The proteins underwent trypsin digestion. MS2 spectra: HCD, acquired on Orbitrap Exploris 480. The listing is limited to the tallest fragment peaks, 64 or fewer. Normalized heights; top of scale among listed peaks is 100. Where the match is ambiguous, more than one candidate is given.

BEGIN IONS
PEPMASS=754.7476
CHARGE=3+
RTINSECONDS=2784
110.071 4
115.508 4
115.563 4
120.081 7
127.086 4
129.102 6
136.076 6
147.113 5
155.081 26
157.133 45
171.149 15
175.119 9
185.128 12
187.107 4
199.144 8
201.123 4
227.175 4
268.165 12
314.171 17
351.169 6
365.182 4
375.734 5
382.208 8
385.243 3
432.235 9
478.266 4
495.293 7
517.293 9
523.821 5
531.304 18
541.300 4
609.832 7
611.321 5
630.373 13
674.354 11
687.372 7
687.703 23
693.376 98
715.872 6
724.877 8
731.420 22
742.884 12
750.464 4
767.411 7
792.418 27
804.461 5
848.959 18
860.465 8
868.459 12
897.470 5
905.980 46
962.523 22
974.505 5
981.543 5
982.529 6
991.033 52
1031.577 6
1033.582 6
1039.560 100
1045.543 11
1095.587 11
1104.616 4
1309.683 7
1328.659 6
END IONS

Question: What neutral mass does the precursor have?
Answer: 2261.221 Da, from (m/z − 1.00728) × 3.

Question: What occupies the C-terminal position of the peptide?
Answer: It is arginine (R).

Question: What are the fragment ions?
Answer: {"y1 +R": 175.12, "y3 +AW": 432.24, "y4 +V": 531.30, "y5 +V": 630.37, "y6 +T": 731.42, "y7 +E": 860.47, "y8 +N": 974.51, "y9 +A": 1045.54, "y12 +PAD": 1328.66, "y13^2+ +R": 742.88, "y14^2+ +V": 792.42, "y15^2+ +L": 848.96, "y16^2+ +N": 905.98, "y17^2+ +L": 962.52, "y18^2+ +G": 991.03, "y19^2+ +P": 1039.56, "b2 +AI": 185.13, "y16-NH3^2+": 897.47, "y18-NH3^2+": 982.53, "b14-NH3^2+": 693.38, "a2": 157.13, "int(PG-CO)": 127.09, "int(PG)": 155.08, "int(VV-CO)": 171.15, "int(VV)": 199.14, "int(TV)": 201.12, "int(IPG)": 268.17, "int(PGLN)": 382.21, "int(PGLNL)": 495.29}

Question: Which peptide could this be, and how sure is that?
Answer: {"AIPGLNLVRPADANETVVAWR": "firm"}

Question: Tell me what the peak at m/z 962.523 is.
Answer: Assignment for m/z 962.523: y17^2+, i.e. the last 17 residues (LNLVRPADANETVVAWR), charge 2+.

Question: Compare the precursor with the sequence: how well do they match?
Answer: Error -3.1 ppm vs. calculated m/z 754.7500.

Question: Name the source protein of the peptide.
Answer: Transketolase (C0Q91_25835, D6AVR0, Streptomyces albidoflavus), residues 508 to 528 (not unique: other genes encoding it, 1).